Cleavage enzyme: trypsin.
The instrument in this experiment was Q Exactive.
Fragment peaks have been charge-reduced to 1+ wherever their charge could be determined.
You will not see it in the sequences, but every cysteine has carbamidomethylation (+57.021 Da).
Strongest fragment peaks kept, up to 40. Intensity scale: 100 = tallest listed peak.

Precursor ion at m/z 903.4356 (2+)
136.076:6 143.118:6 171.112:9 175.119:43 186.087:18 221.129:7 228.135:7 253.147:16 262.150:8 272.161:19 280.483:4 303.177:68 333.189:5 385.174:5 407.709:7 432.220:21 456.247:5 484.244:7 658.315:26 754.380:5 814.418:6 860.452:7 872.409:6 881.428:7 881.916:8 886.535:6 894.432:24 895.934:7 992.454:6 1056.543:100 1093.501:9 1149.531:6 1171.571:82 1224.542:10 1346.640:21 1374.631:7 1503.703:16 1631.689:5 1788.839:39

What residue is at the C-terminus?
Arginine, symbol R.

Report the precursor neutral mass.
Result 1804.857 Da; calc: (m/z − 1.00728) × 2.

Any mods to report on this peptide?
Nope.

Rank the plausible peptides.
GLTFTDDLERPEEQR
Est. probability: 99%
Alternatives: none found

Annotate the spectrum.
y(8): 1056.543
y(9): 1171.571
y(2): 303.177
y(1): 175.119
y(5): 658.315
parent-H2O²⁺: 894.432
y(3): 432.220
b(3): 272.161
b(13): 1503.703
b(2): 171.112
y(6): 814.418
a(2): 143.118
b(9): 992.454

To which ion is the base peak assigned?
Peak m/z 1056.543 -> y(8): the last 8 residues (LERPEEQR), charge 1+.

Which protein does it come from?
Eukaryotic translation initiation factor 5 (NEMVEDRAFT_v1g99103, A7RZU8), residues 229 to 243.

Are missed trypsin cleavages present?
No missed sites.